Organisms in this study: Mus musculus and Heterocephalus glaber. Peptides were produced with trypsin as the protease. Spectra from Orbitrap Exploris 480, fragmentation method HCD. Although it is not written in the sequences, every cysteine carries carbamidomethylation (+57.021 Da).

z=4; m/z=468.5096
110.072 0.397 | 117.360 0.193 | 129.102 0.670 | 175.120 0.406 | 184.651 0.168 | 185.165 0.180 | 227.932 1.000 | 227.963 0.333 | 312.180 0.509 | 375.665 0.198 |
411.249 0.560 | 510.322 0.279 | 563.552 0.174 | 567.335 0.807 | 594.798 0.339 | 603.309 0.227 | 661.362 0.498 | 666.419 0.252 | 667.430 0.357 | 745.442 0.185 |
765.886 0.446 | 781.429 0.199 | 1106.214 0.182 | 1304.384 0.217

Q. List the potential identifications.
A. KLVSAVSHMHDVGVVHR (99%)

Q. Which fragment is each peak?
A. 110.072 is immonium H, 175.120 is y1, 312.180 is y2, 411.249 is y3, 510.322 is y4, 567.335 is y5, 594.798 is b11-NH3 2+, 603.309 is b11 2+, 765.886 is y14 2+, 781.429 is y7

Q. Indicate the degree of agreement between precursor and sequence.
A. The calculated m/z equals 468.5072; accordingly, the error equals +5.2 ppm.

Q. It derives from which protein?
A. Ribosomal protein S6 kinase alpha-5 (Rps6ka5, Q8C050, Mus musculus), residues 591 to 607; it is shared, with other genes numbering 2.

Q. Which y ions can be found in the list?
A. y1, y2, y3, y4, y5, y7 and y14.